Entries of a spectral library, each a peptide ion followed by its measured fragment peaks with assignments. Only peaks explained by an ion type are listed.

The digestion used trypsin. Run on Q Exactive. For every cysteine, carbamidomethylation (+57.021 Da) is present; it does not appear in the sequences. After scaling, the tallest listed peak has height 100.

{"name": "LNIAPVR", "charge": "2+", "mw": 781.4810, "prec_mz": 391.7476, "productMz": [555.363, 442.279, 371.241, 228.135, 669.406, 175.120, 211.108, 354.214, 200.140, 652.379, 169.134, 425.253, 197.129, 341.220, 353.229, 274.187, 158.093, 169.098, 324.194, 257.161, 157.134, 185.129, 268.166, 299.172], "h": [100, 98, 98, 85, 57, 37, 28, 28, 24, 13, 8, 7, 7, 7, 4, 4, 4, 4, 3, 3, 3, 3, 3, 2], "ion": ["y5", "y4", "y3", "b2", "y6", "y1", "b2-NH3", "y3-NH3", "a2", "y6-NH3", "PV-CO internal", "y4-NH3", "PV internal", "b3", "y3-H2O", "y2", "y1-NH3", "AP internal", "b3-NH3", "y2-NH3", "IA-CO internal", "IA internal", "APV internal", "NIA internal"]}
Probability: 99%

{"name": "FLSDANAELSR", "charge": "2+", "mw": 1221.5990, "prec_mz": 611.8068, "productMz": [120.081, 233.164, 962.452, 86.097, 261.158, 760.388, 175.119, 201.122, 875.424, 689.355, 575.318, 183.113, 375.236, 504.280], "h": [100, 79, 70, 49, 17, 17, 12, 12, 11, 5, 5, 4, 4, 4], "ion": ["F immonium", "a2", "y9", "L/I immonium", "b2", "y7", "y1", "LS internal", "y8", "y6", "y5", "LS-H2O internal", "y3", "y4"]}
Probability: 99%

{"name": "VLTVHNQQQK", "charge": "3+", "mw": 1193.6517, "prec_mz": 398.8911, "productMz": [86.097, 185.165, 129.102, 110.071, 84.081, 173.129, 391.699, 782.388, 491.757, 197.128, 147.113, 213.159, 548.800, 645.327, 548.298, 130.086, 84.045, 275.171, 187.143, 201.123, 101.071, 539.790, 296.196, 215.140, 237.135], "h": [100, 98, 54, 50, 41, 37, 35, 32, 29, 28, 28, 26, 22, 19, 17, 17, 10, 7, 7, 6, 6, 6, 6, 6, 5], "ion": ["L/I immonium", "a2", "y1-H2O", "H immonium", "K-NH3 immonium", "TV-CO internal", "y6++", "y6", "y8++", "LT-H2O internal", "y1", "b2", "y9++ isotope", "y5", "y9++", "y1-NH3", "Q-NH3 immonium", "y2", "LT-CO internal", "TV internal", "Q immonium", "y9-NH3++", "b3-H2O", "LT internal", "VH internal"]}
Probability: 99%

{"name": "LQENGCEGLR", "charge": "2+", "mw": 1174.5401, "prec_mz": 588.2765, "productMz": [86.097, 934.403, 242.149, 805.362, 345.224, 691.317, 175.119, 225.123, 1045.426, 84.045, 522.727, 158.092, 474.263, 214.155, 916.400, 244.091, 258.108, 102.055, 101.071, 456.260, 371.192], "h": [100, 57, 48, 23, 16, 13, 13, 12, 8, 4, 4, 4, 4, 4, 4, 3, 3, 3, 3, 3, 3], "ion": ["L/I immonium", "y8", "b2", "y7", "y3", "y6", "y1", "b2-NH3", "y9-NH3", "E-H2O immonium", "y9-H2O++", "y1-NH3", "y4", "a2", "y8-H2O", "EN internal", "QE internal", "E immonium", "Q immonium", "y4-H2O", "b3"]}
Probability: 99%